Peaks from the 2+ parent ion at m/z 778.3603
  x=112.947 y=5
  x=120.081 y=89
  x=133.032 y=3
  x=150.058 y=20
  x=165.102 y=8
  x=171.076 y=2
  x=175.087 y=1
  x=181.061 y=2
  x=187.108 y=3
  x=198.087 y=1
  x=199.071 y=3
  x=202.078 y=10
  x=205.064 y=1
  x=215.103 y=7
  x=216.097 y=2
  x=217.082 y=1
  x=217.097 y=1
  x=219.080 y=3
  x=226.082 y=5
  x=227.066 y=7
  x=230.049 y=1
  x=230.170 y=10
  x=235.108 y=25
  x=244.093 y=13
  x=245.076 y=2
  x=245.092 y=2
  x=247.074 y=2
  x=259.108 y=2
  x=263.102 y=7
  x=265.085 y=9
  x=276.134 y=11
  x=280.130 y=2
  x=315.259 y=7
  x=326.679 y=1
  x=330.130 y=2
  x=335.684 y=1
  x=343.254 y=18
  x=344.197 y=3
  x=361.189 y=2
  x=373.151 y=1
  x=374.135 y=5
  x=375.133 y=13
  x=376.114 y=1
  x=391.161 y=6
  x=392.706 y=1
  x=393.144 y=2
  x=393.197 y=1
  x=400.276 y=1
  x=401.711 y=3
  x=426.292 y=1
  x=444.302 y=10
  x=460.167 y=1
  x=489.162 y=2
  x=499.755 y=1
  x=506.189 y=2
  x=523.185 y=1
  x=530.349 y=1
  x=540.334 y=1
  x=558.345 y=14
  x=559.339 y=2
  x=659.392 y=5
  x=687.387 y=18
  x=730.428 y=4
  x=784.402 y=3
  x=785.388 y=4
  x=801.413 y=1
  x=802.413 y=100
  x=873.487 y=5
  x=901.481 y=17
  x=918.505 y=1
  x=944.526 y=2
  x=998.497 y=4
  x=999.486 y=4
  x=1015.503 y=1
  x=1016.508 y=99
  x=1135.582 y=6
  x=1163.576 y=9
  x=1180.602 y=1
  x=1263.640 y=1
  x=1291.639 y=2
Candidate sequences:
* [+229.1629]-ITNEDVDFQDM (99%)
Modifications: a TMT 6/10/11-plex tag on the N-terminus | Formula: C63[13C]4H103N14[15N]O25S | Calculated mass: 1554.7075 Da | Precursor error: -0.9 ppm | Explained intensity: 87% | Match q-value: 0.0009 | Neutral mass: 1554.706 Da | Order not fixed by the main ion series: none
Fragment ions:
150.06 y1
265.09 y2
393.14 y3
343.25 b1
444.30 b2
558.35 b3
687.39 b4
802.41 b5
901.48 b6
1016.51 b7
1163.58 b8
1291.64 b9
247.07 y2-18
375.13 y3-18
376.11 y3-17
523.19 y4-17
426.29 b2-18
540.33 b3-18
784.40 b5-18
785.39 b5-17
998.50 b7-18
999.49 b7-17
315.26 a1
530.35 a3
659.39 a4
873.49 a6
1135.58 a8
1263.64 a9
187.11 int(DV-28)
198.09 int(TN-18)
215.10 int(DV)
216.10 int(TN)
217.08 int(ED-28)
226.08 int(NE-18)
227.07 int(ED-18)
235.11 int(DF-28)
244.09 int(NE)
245.08 int(ED)
263.10 int(DF)
276.13 int(FQ)
330.13 int(DVD)
391.16 int(DFQ)
460.17 int(TNED)
506.19 int(DFQD)
120.08 imm. F
230.17 cleaved tag

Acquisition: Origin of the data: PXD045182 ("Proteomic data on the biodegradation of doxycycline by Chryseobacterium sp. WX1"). The biological source of the sample is Chryseobacterium sp. P567. Conditions of this sample: strain: WX1; material: cells; time: 24 h; medium: doxycycline degradation medium. The proteins had been digested by trypsin. Fragmentation by HCD; spectra measured on Orbitrap Exploris 480.